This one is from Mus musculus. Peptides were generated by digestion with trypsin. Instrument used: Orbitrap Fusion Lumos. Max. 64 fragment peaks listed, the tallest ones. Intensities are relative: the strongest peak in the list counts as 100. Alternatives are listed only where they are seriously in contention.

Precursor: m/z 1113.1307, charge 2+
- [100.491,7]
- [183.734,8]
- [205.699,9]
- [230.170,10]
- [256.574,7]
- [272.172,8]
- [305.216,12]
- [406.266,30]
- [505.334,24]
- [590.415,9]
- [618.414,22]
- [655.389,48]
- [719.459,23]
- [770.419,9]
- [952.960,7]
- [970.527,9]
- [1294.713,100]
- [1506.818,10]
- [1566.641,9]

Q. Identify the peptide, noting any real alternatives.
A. (tmtpro)-TVITPDPNLSIDQVGVPR (prob. 99%)

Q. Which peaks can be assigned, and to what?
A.
272.172 y2 +PR
655.389 y6
770.419 y7 +D
970.527 y9 +SI
1294.713 y12 +PNL
1506.818 y14 +PD
406.266 b1 +(tmtpro)-T
505.334 b2 +V
618.414 b3 +I
719.459 b4 +T
590.415 a3
305.216 cleaved tag

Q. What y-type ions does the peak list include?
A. y2, y6, y7, y9, y12 and y14.

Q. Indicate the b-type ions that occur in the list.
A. b1, b2, b3 and b4.

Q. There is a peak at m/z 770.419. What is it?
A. The peak at m/z 770.419 is the ion y7, which here means the last 7 residues (DQVGVPR), charge 1+.